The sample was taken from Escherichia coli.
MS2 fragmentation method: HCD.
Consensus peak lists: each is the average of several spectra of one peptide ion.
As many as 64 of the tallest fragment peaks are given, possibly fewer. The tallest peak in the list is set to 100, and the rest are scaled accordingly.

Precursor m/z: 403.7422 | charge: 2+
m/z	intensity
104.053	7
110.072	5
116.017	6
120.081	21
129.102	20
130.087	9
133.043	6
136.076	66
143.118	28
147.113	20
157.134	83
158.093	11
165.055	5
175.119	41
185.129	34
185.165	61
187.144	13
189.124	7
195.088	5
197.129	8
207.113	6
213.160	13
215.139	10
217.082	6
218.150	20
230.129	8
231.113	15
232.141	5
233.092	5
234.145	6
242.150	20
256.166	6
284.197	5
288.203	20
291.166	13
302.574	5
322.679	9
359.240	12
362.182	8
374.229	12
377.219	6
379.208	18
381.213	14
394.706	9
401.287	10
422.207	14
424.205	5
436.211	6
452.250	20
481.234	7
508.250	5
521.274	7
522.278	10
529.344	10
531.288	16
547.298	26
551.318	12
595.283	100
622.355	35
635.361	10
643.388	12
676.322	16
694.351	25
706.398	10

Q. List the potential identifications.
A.
1. ALAVAYAK, 0.99

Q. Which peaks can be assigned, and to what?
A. a(2) = 157.134; imm. Y = 136.076; y(6) = 622.355; b(2) = 185.129; y(1) = 147.113; y(2) = 218.150; internal-AVA = 242.150; y(4) = 452.250; y(1)-H2O = 129.102; y(3) = 381.213; y(5) = 551.318; y(1)-NH3 = 130.087; b(3) = 256.166; internal-LAV = 284.197